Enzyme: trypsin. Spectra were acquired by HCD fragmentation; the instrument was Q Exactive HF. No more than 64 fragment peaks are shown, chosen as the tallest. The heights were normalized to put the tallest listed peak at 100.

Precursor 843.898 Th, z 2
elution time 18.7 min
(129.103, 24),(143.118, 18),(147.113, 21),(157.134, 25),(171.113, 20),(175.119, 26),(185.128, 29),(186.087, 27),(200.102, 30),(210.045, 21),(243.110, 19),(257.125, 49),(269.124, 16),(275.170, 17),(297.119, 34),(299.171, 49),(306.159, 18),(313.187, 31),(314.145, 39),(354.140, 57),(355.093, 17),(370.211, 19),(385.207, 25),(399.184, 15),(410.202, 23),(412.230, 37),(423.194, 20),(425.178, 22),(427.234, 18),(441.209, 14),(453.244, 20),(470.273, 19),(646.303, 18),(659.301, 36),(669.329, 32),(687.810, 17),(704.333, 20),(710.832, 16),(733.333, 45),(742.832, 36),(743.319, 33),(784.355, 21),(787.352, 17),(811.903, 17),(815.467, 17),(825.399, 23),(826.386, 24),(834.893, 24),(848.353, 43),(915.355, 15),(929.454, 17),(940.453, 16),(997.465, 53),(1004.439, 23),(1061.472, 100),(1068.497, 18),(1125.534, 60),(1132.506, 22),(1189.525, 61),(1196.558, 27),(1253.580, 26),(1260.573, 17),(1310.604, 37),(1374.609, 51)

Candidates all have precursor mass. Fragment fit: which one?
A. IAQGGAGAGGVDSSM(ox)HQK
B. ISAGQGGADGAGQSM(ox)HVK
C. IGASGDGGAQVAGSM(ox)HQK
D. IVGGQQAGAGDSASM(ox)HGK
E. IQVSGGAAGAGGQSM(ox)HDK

Select A (IAQGGAGAGGVDSSM(ox)HQK).

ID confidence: secure
Marked peaks:
129.103 → y1-H2O
147.113 → y1
157.134 → a2
185.128 → b2
186.087 → QG internal
200.102 → AQ internal
243.110 → QGG internal
257.125 → AQG internal
275.170 → y2
313.187 → b3
314.145 → AQGG internal
370.211 → b4
410.202 → b5-NH3
412.230 → y3
427.234 → b5
646.303 → y5
659.301 → y14++
669.329 → y6-CH4SO
687.810 → y15++
733.333 → y6
742.832 → y16-H2O++
743.319 → y16-NH3++
784.355 → y7-CH4SO
787.352 → y17++
811.903 → precursor-CH4SO++
834.893 → precursor-H2O++
848.353 → y7
940.453 → y9-CH4SO
997.465 → y10-CH4SO
1004.439 → y9
1061.472 → y10
1125.534 → y12-CH4SO
1132.506 → y11
1189.525 → y12
1253.580 → y14-CH4SO
1260.573 → y13
1310.604 → y15-CH4SO
1374.609 → y15